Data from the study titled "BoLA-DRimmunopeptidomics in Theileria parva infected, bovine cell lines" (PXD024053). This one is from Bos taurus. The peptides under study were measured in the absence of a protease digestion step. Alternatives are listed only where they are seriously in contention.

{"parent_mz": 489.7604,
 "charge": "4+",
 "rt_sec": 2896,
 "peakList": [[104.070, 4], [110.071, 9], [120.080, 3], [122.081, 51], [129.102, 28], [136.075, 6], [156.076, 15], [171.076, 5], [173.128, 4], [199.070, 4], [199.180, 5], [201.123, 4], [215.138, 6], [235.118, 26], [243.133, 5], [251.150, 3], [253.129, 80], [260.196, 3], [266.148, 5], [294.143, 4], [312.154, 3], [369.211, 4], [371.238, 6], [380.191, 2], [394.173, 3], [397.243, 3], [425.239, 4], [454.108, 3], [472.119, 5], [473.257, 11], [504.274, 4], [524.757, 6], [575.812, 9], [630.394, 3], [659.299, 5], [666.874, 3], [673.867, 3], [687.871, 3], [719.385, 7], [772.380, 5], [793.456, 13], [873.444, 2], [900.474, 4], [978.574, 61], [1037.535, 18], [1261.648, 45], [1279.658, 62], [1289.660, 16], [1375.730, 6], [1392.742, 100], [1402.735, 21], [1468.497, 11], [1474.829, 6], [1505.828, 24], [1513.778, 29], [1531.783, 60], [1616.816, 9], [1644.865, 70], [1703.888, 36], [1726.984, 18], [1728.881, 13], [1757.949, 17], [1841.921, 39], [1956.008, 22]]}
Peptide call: (pyro)-QSLLELHKLATEKNDPH
Match probability: 99%
Other candidates: n/a
Formula: C86H138N24O28 | Precursor mass error: +0.6 ppm | Matched intensity: 41% | Precursor neutral mass: 1955.012 Da | Order taken from the database: Q1-S2, H7-E12, N14-D15
Assignments: y2 = 253.13, y14 = 1644.87, y13 = 1531.78, b15 = 1703.89, y13-H2O = 1513.78, y2-H2O = 235.12, precursor = 1956.01, y12 = 1402.74, y15 = 1757.95, y11 = 1289.66, y1 = 156.08, immonium H = 110.07, b13 = 1474.83, a2 = 171.08, b2 = 199.07, b3-H2O = 294.14, b4 = 425.24, a4 = 397.24, b3 = 312.15, b12++ = 673.87, ELH internal = 380.19